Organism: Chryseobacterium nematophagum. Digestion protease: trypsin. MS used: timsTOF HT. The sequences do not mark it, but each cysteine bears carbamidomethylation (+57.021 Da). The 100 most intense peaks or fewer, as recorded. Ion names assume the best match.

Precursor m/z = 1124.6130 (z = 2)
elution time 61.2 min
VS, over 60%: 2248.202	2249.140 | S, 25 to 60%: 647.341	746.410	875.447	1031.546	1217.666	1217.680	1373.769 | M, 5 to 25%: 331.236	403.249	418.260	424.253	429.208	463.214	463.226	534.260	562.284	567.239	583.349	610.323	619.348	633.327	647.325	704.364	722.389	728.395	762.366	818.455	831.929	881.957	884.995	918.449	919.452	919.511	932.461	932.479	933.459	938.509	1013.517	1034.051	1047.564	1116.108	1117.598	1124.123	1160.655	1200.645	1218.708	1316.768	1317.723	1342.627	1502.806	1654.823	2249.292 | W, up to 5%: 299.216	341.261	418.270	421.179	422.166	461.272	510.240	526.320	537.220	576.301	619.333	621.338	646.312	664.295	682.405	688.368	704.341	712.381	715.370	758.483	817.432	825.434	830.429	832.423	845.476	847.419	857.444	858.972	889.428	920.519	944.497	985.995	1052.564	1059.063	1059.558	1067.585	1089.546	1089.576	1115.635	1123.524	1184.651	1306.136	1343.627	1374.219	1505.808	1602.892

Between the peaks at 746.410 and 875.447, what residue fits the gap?
The spacing of 129.037 matches glutamate (E), whose residue mass is 129.043.

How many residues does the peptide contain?
Residue count: 22.

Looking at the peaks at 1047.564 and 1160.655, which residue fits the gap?
Subtraction gives 113.091, which matches the residue mass of leucine or isoleucine (L/I) (113.084).

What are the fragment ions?
p at 2248.202 | b7 at 746.410 | b6 at 647.341 | b8 at 875.447 | y12 at 1217.680 | y14 at 1373.769 | b10 at 1031.546 | b5 at 534.260 | y10 at 1047.564 | b9 at 932.479 | y12-NH3 at 1200.645 | b4 at 463.214 | y3 at 331.236 | y13 at 1316.768 | b7-H2O at 728.395 | y15 at 1502.806 | y18-NH3^2+ at 884.995 | p-NH3^2+ at 1116.108 | y8 at 818.455 | a6 at 619.348 | y11 at 1160.655 | y9 at 919.511 | b10-H2O at 1013.517 | y21-H2O^2+ 13C at 1059.558 | y9 13C at 920.519 | y4 at 418.270 | y21-H2O^2+ at 1059.063 | b8-H2O at 857.444

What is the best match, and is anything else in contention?
LAYDALVEGVGLQTTDALSAIK - 99%

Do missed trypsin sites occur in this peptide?
None.

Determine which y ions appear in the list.
y3, y4, y8, y9, y10, y11, y12, y13, y14 and y15.

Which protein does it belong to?
2,3-bisphosphoglycerate-independent phosphoglycerate mutase (gpmI, A0A3M7LCH8), residues 199 to 220.

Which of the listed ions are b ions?
b4, b5, b6, b7, b8, b9 and b10.